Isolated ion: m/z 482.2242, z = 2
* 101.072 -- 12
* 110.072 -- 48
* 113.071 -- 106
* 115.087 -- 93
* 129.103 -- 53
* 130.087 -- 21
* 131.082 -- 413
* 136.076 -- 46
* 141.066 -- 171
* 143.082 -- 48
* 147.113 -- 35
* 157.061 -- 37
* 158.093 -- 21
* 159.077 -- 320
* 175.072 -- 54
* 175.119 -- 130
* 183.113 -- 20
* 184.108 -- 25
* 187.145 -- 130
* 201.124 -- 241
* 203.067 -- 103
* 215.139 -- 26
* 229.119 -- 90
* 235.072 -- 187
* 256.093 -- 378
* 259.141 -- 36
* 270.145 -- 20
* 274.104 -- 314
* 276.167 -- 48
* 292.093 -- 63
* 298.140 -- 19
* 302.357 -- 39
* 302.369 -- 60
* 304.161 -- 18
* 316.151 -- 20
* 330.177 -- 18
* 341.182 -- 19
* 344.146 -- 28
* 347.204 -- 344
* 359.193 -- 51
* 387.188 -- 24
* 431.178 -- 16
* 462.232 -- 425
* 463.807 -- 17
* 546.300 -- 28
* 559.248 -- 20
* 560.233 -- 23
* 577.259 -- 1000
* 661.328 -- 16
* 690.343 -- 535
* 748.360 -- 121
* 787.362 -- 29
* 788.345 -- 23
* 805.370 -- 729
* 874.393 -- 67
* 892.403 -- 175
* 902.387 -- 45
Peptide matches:
#1 ASDLDDATR [0.99]
Mass error: +3.5 ppm
Cleavages seen: 8 of 8
Source protein: ATP synthase subunit alpha 2 (atpA2, Q5ZR99)
Termini: one end was not made by the enzyme
Matched peaks: 175.119 -> y1 | 276.167 -> y2 | 347.204 -> y3 | 462.232 -> y4 | 577.259 -> y5 | 690.343 -> y6 | 805.370 -> y7 | 892.403 -> y8 | 159.077 -> b2 | 274.104 -> b3 | 387.188 -> b4 | 158.093 -> y1-17 | 259.141 -> y2-17 | 330.177 -> y3-17 | 559.248 -> y5-18 | 560.233 -> y5-17 | 787.362 -> y7-18 | 788.345 -> y7-17 | 874.393 -> y8-18 | 141.066 -> b2-18 | 256.093 -> b3-18 | 131.082 -> a2 | 359.193 -> a4 | 175.072 -> internal SD-28 | 201.124 -> internal DL-28 | 203.067 -> internal SD | 229.119 -> internal DL | 298.140 -> internal SDL-18 | 316.151 -> internal SDL | 344.146 -> internal DLD | 431.178 -> internal SDLD

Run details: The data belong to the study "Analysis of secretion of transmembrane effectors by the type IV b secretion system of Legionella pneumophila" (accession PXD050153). The sample derives from Legionella pneumophila. Proteins were digested with trypsin. For these measurements the instrument was Q Exactive and fragmentation was done by HCD.